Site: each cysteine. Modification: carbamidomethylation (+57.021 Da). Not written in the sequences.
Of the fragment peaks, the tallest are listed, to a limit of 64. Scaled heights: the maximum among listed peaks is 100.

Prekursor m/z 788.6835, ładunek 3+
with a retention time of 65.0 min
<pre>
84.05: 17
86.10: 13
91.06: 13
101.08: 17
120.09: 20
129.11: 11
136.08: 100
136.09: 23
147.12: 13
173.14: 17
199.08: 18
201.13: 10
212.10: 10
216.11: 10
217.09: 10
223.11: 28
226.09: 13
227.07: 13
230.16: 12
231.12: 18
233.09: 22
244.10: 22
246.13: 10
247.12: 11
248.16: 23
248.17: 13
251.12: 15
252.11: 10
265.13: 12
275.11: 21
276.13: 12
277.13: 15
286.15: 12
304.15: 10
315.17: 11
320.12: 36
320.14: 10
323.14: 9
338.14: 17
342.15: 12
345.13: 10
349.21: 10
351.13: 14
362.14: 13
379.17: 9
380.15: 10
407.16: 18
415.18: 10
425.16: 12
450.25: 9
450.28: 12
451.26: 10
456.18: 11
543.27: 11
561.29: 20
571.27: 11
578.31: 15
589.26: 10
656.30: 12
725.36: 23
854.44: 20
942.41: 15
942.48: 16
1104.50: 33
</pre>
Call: SSYSYSLNETQYSEFQTTTK, more likely than not; else SSYSYSINETQYSEFQTTTK, less likely
Mass alone cannot separate the I and L versions.
Fragment ions, taking the likeliest candidate: 86.10 [imm(L/I)], 147.12 [y1], 230.16 [y2-H2O], 248.16 [y2], 304.15 [internal TTT], 315.17 [internal SLN], 320.12 [b3-H2O], 338.14 [b3], 349.21 [y3], 362.14 [internal YSE-H2O], 379.17 [internal QYS], 380.15 [internal YSE], 407.16 [b4-H2O], 425.16 [b4], 450.25 [y4], 561.29 [y5-NH3], 578.31 [y5], 725.36 [y6], 854.44 [y7], 1104.50 [y9]

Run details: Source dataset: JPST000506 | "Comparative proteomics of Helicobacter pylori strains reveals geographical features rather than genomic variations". Proteins were digested with trypsin.